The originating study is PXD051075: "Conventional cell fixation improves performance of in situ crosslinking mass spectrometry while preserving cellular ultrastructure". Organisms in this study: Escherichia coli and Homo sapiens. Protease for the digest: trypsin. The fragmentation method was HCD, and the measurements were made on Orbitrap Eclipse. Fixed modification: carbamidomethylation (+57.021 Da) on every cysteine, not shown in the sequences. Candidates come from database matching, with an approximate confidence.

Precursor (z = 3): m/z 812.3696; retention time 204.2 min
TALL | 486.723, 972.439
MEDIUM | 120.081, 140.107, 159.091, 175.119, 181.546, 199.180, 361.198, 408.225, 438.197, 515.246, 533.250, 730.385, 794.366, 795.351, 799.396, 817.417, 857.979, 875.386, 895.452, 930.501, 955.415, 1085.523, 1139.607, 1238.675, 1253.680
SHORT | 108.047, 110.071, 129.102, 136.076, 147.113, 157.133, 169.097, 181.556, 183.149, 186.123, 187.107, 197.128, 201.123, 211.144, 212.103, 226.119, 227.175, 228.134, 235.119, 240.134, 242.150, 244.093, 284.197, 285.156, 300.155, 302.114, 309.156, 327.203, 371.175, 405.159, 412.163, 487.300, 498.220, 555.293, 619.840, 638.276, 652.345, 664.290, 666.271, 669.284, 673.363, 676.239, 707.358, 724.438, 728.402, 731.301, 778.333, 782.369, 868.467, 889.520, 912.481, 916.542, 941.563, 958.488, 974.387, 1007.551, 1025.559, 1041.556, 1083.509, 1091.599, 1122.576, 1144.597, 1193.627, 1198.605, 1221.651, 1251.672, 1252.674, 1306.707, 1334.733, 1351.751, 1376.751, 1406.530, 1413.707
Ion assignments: 175.12 is y1+, 487.30 is y3+, 673.36 is y5+, 730.39 is y6+, 817.42 is y7+, 930.50 is y8+, 1144.60 is y10+, 244.09 is b3+, 731.30 is b7+, 974.39 is b9+, 1406.53 is b12+, 912.48 is y8-H2O+, 412.16 is b4-H2O+, 159.09 is immonium W
Putative peptide: EGGWDSVQDWMDVLSGGEK(+56.03)QR
Conf.: 90%
Elemental formula: C104H155N29O37S
Error: +0.4 ppm
Share of listed intensity explained: 15%
Bonds covered: 11 of 20
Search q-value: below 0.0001
Protein match: ATP-binding cassette sub-family D member 3 (ABCD3, P28288)
Residues: 558-578
Protein's organism: Homo sapiens
Neutral mass: 2434.087 Da